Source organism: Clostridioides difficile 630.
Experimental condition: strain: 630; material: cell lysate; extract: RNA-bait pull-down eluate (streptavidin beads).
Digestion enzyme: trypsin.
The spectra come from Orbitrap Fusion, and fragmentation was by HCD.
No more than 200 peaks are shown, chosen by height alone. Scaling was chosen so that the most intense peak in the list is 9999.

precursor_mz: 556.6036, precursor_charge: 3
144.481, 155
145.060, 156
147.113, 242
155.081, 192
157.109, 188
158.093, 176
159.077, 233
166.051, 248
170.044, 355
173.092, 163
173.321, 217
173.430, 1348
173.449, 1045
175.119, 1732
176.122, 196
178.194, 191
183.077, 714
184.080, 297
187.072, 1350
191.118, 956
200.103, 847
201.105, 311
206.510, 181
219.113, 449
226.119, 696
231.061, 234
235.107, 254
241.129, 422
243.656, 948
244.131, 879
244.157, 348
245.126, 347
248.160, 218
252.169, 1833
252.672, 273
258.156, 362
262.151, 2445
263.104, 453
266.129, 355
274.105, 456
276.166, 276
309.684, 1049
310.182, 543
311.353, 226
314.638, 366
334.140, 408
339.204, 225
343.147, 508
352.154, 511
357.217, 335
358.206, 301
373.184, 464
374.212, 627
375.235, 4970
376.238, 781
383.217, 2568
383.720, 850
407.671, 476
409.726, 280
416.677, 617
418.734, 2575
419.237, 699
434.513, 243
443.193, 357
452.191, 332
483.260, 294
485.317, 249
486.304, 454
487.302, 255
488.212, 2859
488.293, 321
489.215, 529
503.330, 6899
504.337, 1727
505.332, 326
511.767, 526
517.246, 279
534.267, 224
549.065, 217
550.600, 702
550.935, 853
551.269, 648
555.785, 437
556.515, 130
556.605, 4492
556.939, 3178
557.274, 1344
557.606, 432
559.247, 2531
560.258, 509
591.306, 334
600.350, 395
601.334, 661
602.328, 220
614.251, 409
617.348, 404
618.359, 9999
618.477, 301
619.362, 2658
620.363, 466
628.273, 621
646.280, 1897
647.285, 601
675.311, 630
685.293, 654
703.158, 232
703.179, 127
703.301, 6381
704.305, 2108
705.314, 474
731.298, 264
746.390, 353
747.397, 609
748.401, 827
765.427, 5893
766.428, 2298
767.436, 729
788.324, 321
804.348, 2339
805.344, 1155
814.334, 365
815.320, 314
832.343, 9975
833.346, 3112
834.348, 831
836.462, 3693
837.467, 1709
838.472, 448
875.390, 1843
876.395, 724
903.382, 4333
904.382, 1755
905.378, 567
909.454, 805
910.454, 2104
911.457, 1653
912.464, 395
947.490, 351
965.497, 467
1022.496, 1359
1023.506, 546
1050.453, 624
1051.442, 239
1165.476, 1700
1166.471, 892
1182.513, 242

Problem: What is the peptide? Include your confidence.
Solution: TRDDASGEAFDKISR, probability 0.99

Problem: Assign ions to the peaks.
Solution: 145.060 -> int(SG), 157.109 -> y1-H2O, 158.093 -> y1-NH3, 159.077 -> int(AS), 175.119 -> y1, 176.122 -> y1 isotope, 187.072 -> int(DA), 191.118 -> int(AF-CO), 219.113 -> int(AF), 231.061 -> int(DD), 235.107 -> int(FD-CO), 241.129 -> b2-NH3, 243.656 -> y4-NH3++, 244.131 -> int(DK), 244.157 -> y4-NH3++ isotope, 245.126 -> y2-NH3, 252.169 -> y4++, 252.672 -> y4++ isotope, 258.156 -> b2, 262.151 -> y2, 263.104 -> int(FD), 274.105 -> int(DAS), 309.684 -> y5++, 310.182 -> y5++ isotope, 314.638 -> b6-H2O++, 334.140 -> int(AFD), 343.147 -> b7-H2O++, 352.154 -> b7++, 358.206 -> y3-NH3, 373.184 -> b3, 374.212 -> y6-H2O++, 375.235 -> y3, 376.238 -> y3 isotope, 383.217 -> y6++, 383.720 -> y6++ isotope, 407.671 -> b8-H2O++, 409.726 -> y7-H2O++, 416.677 -> b8++, 418.734 -> y7++, 419.237 -> y7++ isotope, 443.193 -> b9-H2O++, 452.191 -> b9++, 483.260 -> y8++, 485.317 -> y4-H2O, 486.304 -> y4-NH3, 488.212 -> b4, 489.215 -> b4 isotope, 503.330 -> y4, 504.337 -> y4 isotope, 511.767 -> y9++, 550.600 -> parent-H2O+++, 550.935 -> parent-NH3+++, 551.269 -> parent-NH3+++ isotope, 556.605 -> parent+++, 556.939 -> parent+++ isotope, 557.274 -> parent+++ 2nd isotope, 557.606 -> parent+++ 3rd isotope, 559.247 -> b5, 600.350 -> y5-H2O, 601.334 -> y5-NH3, 618.359 -> y5, 619.362 -> y5 isotope, 620.363 -> y5 2nd isotope, 628.273 -> b6-H2O, 646.280 -> b6, 647.285 -> b6 isotope, 675.311 -> a7, 685.293 -> b7-H2O, 703.301 -> b7, 704.305 -> b7 isotope, 705.314 -> b7 2nd isotope, 748.401 -> y6-NH3, 765.427 -> y6, 766.428 -> y6 isotope, 767.436 -> y6 2nd isotope, 804.348 -> a8, 805.344 -> a8 isotope, 814.334 -> b8-H2O, 815.320 -> b8-NH3, 832.343 -> b8, 833.346 -> b8 isotope, 834.348 -> b8 2nd isotope, 836.462 -> y7, 837.467 -> y7 isotope, 838.472 -> y7 2nd isotope, 875.390 -> a9, 876.395 -> a9 isotope, 903.382 -> b9, 904.382 -> b9 isotope, 905.378 -> b9 2nd isotope, 947.490 -> y8-H2O, 1050.453 -> b10, 1165.476 -> b11, 1166.471 -> b11 isotope

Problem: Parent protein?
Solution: tRNA N6-adenosine threonylcarbamoyltransferase (tsaD, Q18CP0), residues 160 to 174.